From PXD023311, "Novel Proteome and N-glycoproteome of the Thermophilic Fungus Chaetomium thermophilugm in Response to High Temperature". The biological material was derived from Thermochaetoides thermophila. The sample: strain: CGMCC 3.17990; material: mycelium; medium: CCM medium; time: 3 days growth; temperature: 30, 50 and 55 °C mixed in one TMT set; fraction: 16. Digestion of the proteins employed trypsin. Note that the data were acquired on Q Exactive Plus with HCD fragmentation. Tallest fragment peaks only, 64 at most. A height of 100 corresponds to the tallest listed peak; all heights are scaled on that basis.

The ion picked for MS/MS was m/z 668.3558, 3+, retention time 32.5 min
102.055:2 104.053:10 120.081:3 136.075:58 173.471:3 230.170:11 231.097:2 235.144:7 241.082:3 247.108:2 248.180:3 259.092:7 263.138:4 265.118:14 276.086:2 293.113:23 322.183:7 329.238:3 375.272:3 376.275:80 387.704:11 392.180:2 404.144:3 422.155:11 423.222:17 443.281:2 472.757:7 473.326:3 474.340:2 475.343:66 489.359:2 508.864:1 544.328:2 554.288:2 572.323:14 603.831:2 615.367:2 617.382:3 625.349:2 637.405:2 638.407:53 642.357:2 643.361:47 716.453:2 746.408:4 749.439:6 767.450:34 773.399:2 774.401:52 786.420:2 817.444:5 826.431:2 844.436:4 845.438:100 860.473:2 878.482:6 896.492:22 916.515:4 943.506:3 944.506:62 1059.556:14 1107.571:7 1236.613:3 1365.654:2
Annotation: 102.055: imm E, 104.053: imm M, 136.075: imm Y, 230.170: tag ion, 231.097: internal EE-CO, 235.144: internal VY-CO, 241.082: internal EE-H2O, 259.092: internal EE, 263.138: internal VY, 265.118: internal YE-CO, 293.113: internal YE, 329.238: b1, 376.275: y1, 392.180: internal VYE, 404.144: internal YEE-H2O, 422.155: internal YEE, 443.281: b2, 475.343: y2, 544.328: a3, 572.323: b3, 615.367: a4, 625.349: b4-H2O, 638.407: y3, 643.361: b4, 746.408: a5, 749.439: y4-H2O, 767.450: y4, 774.401: b5, 817.444: a6, 845.438: b6, 878.482: y5-H2O, 896.492: y5, 916.515: a7, 944.506: b7, 1059.556: y6, 1107.571: b8, 1236.613: b9, 1365.654: b10
Peptide call: (+229.16)-VNEAMAVYEEYVK(+229.16)
Estimated confidence: 0.99
PTMs: a TMT 6/10/11-plex tag on the N-terminus and a TMT 6/10/11-plex tag on K13
Elemental formula: C85[13C]8H145N17[15N]2O27S
Monoisotopic mass: 2002.0487 Da
Error: -1.6 ppm
Explained intensity: 89%
Source protein: Polyadenylate-binding protein (CTHT_0042990, G0SAP2)
Organism: Chaetomium thermophilum
Measured neutral mass: 2002.046 Da
Order not shown by the fragments: none